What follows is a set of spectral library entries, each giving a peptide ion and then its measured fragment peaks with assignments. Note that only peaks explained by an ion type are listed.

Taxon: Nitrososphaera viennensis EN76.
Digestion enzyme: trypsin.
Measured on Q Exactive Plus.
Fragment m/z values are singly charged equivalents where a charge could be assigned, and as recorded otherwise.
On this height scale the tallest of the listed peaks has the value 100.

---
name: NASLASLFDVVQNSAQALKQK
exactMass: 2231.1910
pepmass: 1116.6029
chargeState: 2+
msms:
  - [186.09, 38, "b2"]
  - [254.15, 5, "int ASL-H2O"]
  - [255.11, 51, "b3-H2O"]
  - [257.16, 8, "y2-H2O"]
  - [258.14, 10, "y2-NH3"]
  - [272.16, 12, "int ASL"]
  - [273.12, 22, "b3"]
  - [275.17, 13, "y2"]
  - [368.19, 45, "b4-H2O"]
  - [386.20, 11, "b4"]
  - [403.27, 34, "y3"]
  - [440.22, 7, "b5-NH3"]
  - [457.24, 11, "b5"]
  - [526.26, 22, "b6-H2O"]
  - [544.27, 10, "b6"]
  - [587.38, 22, "y5"]
  - [639.34, 35, "b7-H2O"]
  - [657.35, 10, "b7"]
  - [987.55, 12, "y9"]
  - [1018.52, 10, "b10"]
  - [1098.59, 7, "y10-NH3"]
  - [1108.08, 11, "precursor-NH3²⁺"]
  - [1214.69, 55, "y11"]
  - [1313.75, 39, "y12"]
  - [1428.78, 72, "y13"]
  - [1575.85, 100, "y14"]
  - [1688.92, 16, "y15"]
  - [1775.97, 72, "y16"]
  - [1846.99, 43, "y17"]
Chance of being right: 99%

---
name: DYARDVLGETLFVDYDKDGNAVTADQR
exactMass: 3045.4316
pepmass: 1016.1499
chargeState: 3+
msms:
  - [303.18, 100, "y2"]
  - [362.17, 4, "int FVD"]
  - [590.29, 20, "y5"]
  - [689.36, 14, "y6"]
  - [760.39, 9, "y7"]
  - [784.35, 3, "y14²⁺"]
  - [833.42, 7, "b7"]
  - [874.44, 3, "y8"]
  - [931.46, 34, "y9"]
  - [1019.48, 14, "b9"]
  - [1046.48, 33, "y10"]
  - [1102.52, 13, "b10-H2O"]
  - [1120.53, 14, "b10"]
  - [1174.58, 8, "y11"]
  - [1233.61, 24, "b11"]
  - [1289.61, 14, "y12"]
  - [1380.69, 11, "b12"]
  - [1452.67, 11, "y13"]
  - [1479.76, 12, "b13"]
  - [1567.69, 12, "y14"]
  - [1594.77, 35, "b14"]
  - [1757.86, 4, "b15"]
  - [1872.86, 13, "b16"]
  - [2744.26, 19, "b25"]
  - [3046.43, 100, "precursor"]
Chance of being right: 99%

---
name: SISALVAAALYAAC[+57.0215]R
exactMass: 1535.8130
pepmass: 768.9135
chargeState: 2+
msms:
  - [136.08, 8, "Imm-Y"]
  - [157.14, 3, "int AL-CO"]
  - [173.13, 35, "a2"]
  - [175.12, 7, "y1"]
  - [185.13, 4, "int AL"]
  - [201.12, 25, "b2"]
  - [270.14, 7, "b3-H2O"]
  - [272.16, 7, "int ISA"]
  - [288.15, 4, "b3"]
  - [335.15, 7, "y2"]
  - [341.18, 58, "b4-H2O"]
  - [359.19, 24, "b4"]
  - [406.19, 4, "y3"]
  - [454.27, 21, "b5-H2O"]
  - [477.22, 20, "y4"]
  - [553.34, 8, "b6-H2O"]
  - [640.29, 36, "y5"]
  - [753.37, 31, "y6"]
  - [824.41, 46, "y7"]
  - [895.45, 44, "y8"]
  - [966.48, 100, "y9"]
  - [1065.55, 78, "y10"]
Chance of being right: 99%

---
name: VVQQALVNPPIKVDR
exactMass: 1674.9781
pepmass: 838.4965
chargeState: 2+
msms:
  - [171.15, 10, "a2"]
  - [175.12, 26, "y1"]
  - [199.14, 6, "b2"]
  - [257.12, 19, "int QQ"]
  - [327.20, 22, "b3"]
  - [328.16, 5, "int QQA"]
  - [455.27, 4, "b4"]
  - [526.30, 39, "b5"]
  - [639.38, 15, "b6"]
  - [727.44, 5, "y6"]
  - [738.46, 3, "b7"]
  - [824.50, 100, "y7"]
  - [921.52, 5, "y8-NH3"]
  - [938.54, 68, "y8"]
  - [1037.61, 48, "y9"]
  - [1150.69, 50, "y10"]
  - [1221.73, 16, "y11"]
  - [1349.78, 5, "y12"]
  - [1675.98, 32, "precursor"]
Chance of being right: 99%

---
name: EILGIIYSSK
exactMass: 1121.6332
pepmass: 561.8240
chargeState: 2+
msms:
  - [84.05, 1, "Imm-E-H2O"]
  - [84.08, 2, "Imm-K-NH3"]
  - [86.10, 100, "Imm-L/I"]
  - [102.06, 5, "a1"]
  - [129.10, 5, "y1-H2O"]
  - [143.12, 6, "int LG-CO"]
  - [147.11, 6, "y1"]
  - [171.11, 4, "int LG"]
  - [215.14, 75, "a2"]
  - [225.12, 7, "b2-H2O"]
  - [234.14, 7, "y2"]
  - [243.13, 22, "b2"]
  - [284.20, 14, "int ILG"]
  - [321.18, 17, "y3"]
  - [338.21, 12, "b3-H2O"]
  - [395.23, 11, "b4-H2O"]
  - [484.24, 21, "y4"]
  - [597.32, 30, "y5"]
  - [710.40, 6, "y6"]
  - [767.43, 39, "y7"]
  - [880.51, 26, "y8"]
Chance of being right: 99%